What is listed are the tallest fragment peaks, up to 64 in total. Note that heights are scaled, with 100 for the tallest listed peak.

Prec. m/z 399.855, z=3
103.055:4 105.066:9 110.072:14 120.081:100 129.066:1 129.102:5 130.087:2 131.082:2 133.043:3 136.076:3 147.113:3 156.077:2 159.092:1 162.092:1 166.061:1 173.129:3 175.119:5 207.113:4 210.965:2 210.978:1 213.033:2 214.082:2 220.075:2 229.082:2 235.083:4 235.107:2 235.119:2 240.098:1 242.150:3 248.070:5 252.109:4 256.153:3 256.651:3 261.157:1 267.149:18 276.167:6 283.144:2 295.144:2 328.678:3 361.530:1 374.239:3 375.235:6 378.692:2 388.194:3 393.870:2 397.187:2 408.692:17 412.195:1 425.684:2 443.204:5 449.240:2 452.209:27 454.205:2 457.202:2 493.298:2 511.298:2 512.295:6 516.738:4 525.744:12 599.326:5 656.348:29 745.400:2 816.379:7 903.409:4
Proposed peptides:
1. FFSC(cam)GSHVTR - confident, 99%
Modified residues: carbamidomethylation on C4; Molecular formula: C52H76N16O15S; Calculated monoisotopic mass: 1196.5397 Da; Share of listed intensity explained: 76%; Taxon: Homo sapiens; Observed mass: 1196.543 Da; Residues whose order the peaks leave open: none
Ions assigned: imm(F) (120.081) | y6 (656.348) | y8^2 (452.209) | a2 (267.149) | y7^2 (408.692) | imm(H) (110.072) | y9^2 (525.744) | y7 (816.379) | y4 (512.295) | y3 (375.235) | y2 (276.167) | internal-SC(cam) (248.070) | y5 (599.326) | y1 (175.119) | y8-H2O^2 (443.204) | y9-H2O^2 (516.738) | y8 (903.409) | internal-FS-CO (207.113) | y6^2 (328.678) | y4^2 (256.651) | imm(C(cam)) (133.043) | b2 (295.144) | internal-SC(cam)-CO (220.075) | internal-FS (235.107)

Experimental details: Sample species: Homo sapiens. Experimental condition: strain: U2OS; material: cells; method: Q Exactive HF; fraction: F5. Proteolysis was carried out with trypsin. Spectra were acquired by HCD fragmentation.